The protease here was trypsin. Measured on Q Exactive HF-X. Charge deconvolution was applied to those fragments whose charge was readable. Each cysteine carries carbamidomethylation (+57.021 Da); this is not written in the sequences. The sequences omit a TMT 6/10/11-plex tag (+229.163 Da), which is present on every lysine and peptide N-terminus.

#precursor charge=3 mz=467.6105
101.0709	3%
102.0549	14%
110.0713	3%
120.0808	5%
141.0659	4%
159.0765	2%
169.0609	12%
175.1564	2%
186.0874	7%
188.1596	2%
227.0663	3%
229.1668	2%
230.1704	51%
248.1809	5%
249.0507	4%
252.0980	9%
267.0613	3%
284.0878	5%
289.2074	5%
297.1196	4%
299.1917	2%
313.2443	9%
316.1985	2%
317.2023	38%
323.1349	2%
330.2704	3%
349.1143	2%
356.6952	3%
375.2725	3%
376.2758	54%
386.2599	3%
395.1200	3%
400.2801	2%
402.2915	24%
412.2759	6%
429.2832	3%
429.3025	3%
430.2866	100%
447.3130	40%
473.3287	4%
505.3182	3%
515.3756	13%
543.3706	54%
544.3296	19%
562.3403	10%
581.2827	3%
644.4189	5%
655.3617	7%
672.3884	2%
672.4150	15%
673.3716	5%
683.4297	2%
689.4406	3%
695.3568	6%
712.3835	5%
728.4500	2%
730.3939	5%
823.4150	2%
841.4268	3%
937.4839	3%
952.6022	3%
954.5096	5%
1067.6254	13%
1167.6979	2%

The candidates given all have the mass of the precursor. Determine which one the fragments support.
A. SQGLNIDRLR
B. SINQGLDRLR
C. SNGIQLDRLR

B (SINQGLDRLR). Match counts for b and y ions: 2 for A, 5 for B and 2 for C.

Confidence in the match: 95%
Ions assigned:
y5: 672.4150
b1: 317.2023
b2: 430.2866
b3: 544.3296
b4: 672.3884
y8-NH3: 954.5096
b2-H2O: 412.2759
b4-NH3: 655.3617
b5-NH3: 712.3835
a1: 289.2074
a2: 402.2915
imm Q: 101.0709
cleaved tag: 230.1704